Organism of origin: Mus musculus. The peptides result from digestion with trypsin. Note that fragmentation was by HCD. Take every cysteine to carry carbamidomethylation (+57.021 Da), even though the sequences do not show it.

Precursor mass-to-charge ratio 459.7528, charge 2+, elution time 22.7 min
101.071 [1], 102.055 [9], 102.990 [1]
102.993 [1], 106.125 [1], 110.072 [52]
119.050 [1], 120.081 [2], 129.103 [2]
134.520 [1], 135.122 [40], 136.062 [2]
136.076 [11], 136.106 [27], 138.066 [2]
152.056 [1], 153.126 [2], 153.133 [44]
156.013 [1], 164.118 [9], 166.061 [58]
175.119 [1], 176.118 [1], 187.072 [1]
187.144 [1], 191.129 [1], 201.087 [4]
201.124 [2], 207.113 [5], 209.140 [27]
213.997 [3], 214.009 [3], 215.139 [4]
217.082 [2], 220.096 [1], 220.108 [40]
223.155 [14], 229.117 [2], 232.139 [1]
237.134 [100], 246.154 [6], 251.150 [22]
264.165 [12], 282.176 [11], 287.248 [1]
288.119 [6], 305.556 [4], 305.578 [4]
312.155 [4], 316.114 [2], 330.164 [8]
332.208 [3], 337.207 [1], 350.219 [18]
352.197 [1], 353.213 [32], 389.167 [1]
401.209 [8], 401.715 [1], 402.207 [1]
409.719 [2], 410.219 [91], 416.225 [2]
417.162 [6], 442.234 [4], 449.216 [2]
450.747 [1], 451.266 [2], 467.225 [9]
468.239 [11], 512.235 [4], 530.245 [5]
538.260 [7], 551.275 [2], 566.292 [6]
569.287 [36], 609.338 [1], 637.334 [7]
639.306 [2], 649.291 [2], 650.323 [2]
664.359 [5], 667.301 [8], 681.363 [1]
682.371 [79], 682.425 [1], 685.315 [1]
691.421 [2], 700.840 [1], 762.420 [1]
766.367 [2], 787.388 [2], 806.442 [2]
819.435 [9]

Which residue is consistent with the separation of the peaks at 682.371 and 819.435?
A gap of 137.064 fits histidine (H), residue mass 137.059.

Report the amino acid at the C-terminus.
Lysine, written K.

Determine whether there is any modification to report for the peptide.
Yes, report a heavy SILAC label on K8.

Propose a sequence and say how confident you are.
VHLTDAEK(+6.02) (99%)

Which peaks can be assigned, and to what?
102.055 [Imm-E], 110.072 [Imm-H], 135.122 [y1-H2O], 136.106 [y1-NH3], 153.133 [y1], 187.072 [internal-DA], 187.144 [internal-LT-CO], 201.087 [internal-AE], 209.140 [a2], 215.139 [internal-LT], 217.082 [internal-TD], 223.155 [internal-HL-CO], 237.134 [b2], 251.150 [internal-HL], 264.165 [y2-H2O], 282.176 [y2], 288.119 [internal-TDA], 312.155 [internal-LTD-H2O], 316.114 [internal-DAE], 330.164 [internal-LTD], 332.208 [b3-H2O], 350.219 [b3], 352.197 [internal-HLT], 353.213 [y3], 401.209 [y7-H2O^2], 410.219 [y7^2], 417.162 [internal-TDAE], 450.747 [prec-H2O^2], 451.266 [b4], 467.225 [internal-HLTD], 468.239 [y4], 551.275 [y5-H2O], 566.292 [b5], 569.287 [y5], 609.338 [a6], 637.334 [b6], 664.359 [y6-H2O], 682.371 [y6], 766.367 [b7], 819.435 [y7]

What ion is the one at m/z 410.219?
What appears at m/z 410.219 is y7^2, namely the last 7 residues (HLTDAEK), charge 2+.